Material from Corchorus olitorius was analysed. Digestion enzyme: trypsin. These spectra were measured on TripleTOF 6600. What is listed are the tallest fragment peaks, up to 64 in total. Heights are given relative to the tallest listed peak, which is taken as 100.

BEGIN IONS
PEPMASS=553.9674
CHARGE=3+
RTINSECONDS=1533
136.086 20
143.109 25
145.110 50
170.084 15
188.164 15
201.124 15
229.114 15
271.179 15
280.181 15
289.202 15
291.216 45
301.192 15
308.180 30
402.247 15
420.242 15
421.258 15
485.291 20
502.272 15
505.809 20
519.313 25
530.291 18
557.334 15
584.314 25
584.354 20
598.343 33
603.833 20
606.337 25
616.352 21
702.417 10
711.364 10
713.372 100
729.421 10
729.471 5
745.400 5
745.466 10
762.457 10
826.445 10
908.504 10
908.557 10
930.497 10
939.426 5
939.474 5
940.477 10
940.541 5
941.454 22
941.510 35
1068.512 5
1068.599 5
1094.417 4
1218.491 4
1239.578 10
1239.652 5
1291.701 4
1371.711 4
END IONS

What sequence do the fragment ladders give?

Neutral precursor mass: 1658.880 Da, from m/z 553.9674 at charge 3+.

The y ions, taken from the C-terminus, build up from water plus a proton (19.018):
y1 291.216: +272.198 = K(+144.10)
y3 519.313: +228.097 = a mass that would fit D + L/I, or E + V, or M + P, or N + N
y4 606.337: +87.024 = S
y(n) 1239.652: +633.315 = unidentified residues
Subtracting the last y ion from MH+: 420.24 = a mass that would fit L/I + Y, after taking off the terminal +144.10

In the b series, reading runs from the N-terminus and begins at a proton (1.007):
b1 308.180: +307.173 = Y with the terminal +144.10
b2 421.258: +113.078 = L/I
b3 584.314: +163.056 = Y
b4 713.372: +129.058 = E
b5 826.445: +113.073 = L/I
b6 941.454: +115.009 = D

Across the two ladders, b 941.454 to the complement of y 606.337: 113.10 = L/I

Sequence with mass gaps: [+144.1021]-YLYELDLS(228.097 Da)K[+144.1021]. Any L could be I.

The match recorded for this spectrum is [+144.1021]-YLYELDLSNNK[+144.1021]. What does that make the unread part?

NN accounts for the 228.097 gap (calc. 228.086).
Calculated mass 1658.876 Da; observed 1658.880 Da.

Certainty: 99%
Peaks accounted for:
ion	m/z
b4	713.372
tag ion	145.110
y1	291.216
b1	308.180
b3	584.314
y3	519.313
y4	606.337
b6	941.454
y8-NH3 2+	530.291
internal-LS	201.124
a1	280.181
b2	421.258
y3-NH3	502.272
y5-NH3	702.417
b5	826.445
y7-NH3	930.497
y9	1239.652